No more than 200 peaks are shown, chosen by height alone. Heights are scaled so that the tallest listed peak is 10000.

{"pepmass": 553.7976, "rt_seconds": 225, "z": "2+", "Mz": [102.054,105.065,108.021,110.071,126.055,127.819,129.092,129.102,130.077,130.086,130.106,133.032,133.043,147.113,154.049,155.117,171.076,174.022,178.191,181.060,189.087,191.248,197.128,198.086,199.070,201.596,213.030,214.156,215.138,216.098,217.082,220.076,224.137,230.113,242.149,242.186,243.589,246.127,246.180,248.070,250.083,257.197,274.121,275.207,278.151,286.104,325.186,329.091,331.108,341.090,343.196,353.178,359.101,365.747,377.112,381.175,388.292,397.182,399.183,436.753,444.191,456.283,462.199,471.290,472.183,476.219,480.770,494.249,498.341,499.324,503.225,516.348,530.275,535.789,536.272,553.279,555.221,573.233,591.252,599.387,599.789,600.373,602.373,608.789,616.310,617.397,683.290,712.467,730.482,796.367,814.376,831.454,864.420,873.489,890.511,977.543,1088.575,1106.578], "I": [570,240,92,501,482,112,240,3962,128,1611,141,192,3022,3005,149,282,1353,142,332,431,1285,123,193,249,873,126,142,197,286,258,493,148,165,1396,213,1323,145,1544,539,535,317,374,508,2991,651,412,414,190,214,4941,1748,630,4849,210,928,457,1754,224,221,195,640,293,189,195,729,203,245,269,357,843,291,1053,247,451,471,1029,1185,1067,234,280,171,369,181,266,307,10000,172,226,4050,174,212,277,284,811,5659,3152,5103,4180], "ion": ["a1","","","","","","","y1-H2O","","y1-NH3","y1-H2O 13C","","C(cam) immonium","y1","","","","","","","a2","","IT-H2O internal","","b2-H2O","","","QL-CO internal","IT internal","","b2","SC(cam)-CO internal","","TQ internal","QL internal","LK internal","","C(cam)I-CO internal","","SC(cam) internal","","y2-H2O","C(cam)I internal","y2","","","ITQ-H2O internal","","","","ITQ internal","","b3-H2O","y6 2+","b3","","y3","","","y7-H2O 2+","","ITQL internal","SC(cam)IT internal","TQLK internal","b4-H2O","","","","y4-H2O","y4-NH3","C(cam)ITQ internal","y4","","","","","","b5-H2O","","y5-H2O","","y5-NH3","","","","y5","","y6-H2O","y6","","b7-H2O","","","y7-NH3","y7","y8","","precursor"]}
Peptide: ESC(cam)ITQLKK, 0.99
Elemental formula: C46H83N13O16S
Precursor mass error: +0.5 ppm
Bonds covered: 8 of 8
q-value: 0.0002
Precursor neutral mass: 1105.581 Da
Stretches of unproven order: none

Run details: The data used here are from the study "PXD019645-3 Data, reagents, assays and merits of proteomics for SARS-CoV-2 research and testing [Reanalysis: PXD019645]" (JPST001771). The study provides deep proteomes of cell line models used in SARS-CoV-2 research (Calu-3, Caco-2, ACE2-transfected A549, Vero E6) and follows proteome changes upon SARS-CoV-2 infection of Vero E6 cells. It also builds spectral libraries for DIA and PRM assays of viral proteins. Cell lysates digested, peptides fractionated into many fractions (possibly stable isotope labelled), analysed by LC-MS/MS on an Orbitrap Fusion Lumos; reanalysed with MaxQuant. Recorded for this sample: material: cells. The peptides come from proteins digested with trypsin. Source instrument: Orbitrap Fusion Lumos.